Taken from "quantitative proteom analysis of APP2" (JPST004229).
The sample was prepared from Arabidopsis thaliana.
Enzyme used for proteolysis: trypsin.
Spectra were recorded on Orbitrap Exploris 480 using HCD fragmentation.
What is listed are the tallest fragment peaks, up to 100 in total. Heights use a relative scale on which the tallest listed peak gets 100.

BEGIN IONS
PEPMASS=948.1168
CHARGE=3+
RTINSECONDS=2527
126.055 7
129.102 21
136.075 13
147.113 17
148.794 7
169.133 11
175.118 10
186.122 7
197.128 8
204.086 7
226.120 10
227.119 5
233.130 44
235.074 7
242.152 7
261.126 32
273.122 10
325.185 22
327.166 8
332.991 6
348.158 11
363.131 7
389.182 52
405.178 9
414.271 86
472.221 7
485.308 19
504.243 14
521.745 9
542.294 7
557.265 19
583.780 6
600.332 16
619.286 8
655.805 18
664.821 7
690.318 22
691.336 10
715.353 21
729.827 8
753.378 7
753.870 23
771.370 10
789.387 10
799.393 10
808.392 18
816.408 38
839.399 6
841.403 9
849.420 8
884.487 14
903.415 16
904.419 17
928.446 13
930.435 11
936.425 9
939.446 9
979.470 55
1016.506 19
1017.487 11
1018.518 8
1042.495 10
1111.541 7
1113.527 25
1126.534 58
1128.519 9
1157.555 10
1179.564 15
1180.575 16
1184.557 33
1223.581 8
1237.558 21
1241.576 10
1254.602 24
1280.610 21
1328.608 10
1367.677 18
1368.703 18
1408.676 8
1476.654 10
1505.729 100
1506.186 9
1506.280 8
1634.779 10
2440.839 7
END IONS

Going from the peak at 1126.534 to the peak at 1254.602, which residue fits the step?
A difference of 128.068 is observed; it matches glutamine (Q), residue mass 128.059.

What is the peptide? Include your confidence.
KPTSGAGGGGASGGAAGSM[+15.9949]LQFYTDDAPGLK
Assignment confidence: 99%

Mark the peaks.
147.113 -> y1 | 414.271 -> y4 | 485.308 -> y5 | 600.332 -> y6 | 715.353 -> y7 | 816.408 -> y8 | 979.470 -> y9 | 1126.534 -> y10 | 1254.602 -> y11 | 1367.677 -> y12 | 542.294 -> b6 | 841.403 -> b11 | 928.446 -> b12 | 1042.495 -> b14 | 521.745 -> b14++ | 1113.527 -> b15 | 557.265 -> b15++ | 1184.557 -> b16 | 1241.576 -> b17 | 1328.608 -> b18 | 664.821 -> b18++ | 129.102 -> y1-H2O | 799.393 -> y8-NH3 | 1237.558 -> y11-NH3 | 619.286 -> y11-NH3++ | 583.780 -> b16-H2O++ | 1223.581 -> b17-H2O | 655.805 -> b18-H2O++ | 729.827 -> b19-NH3++ | 226.120 -> int APG | 233.130 -> int M[+15.9949]L-CO | 235.074 -> int SM[+15.9949] | 261.126 -> int M[+15.9949]L | 348.158 -> int SM[+15.9949]L | 363.131 -> int AGSM[+15.9949] | 389.182 -> int M[+15.9949]LQ | 405.178 -> int GSM[+15.9949]L | 136.075 -> imm. Y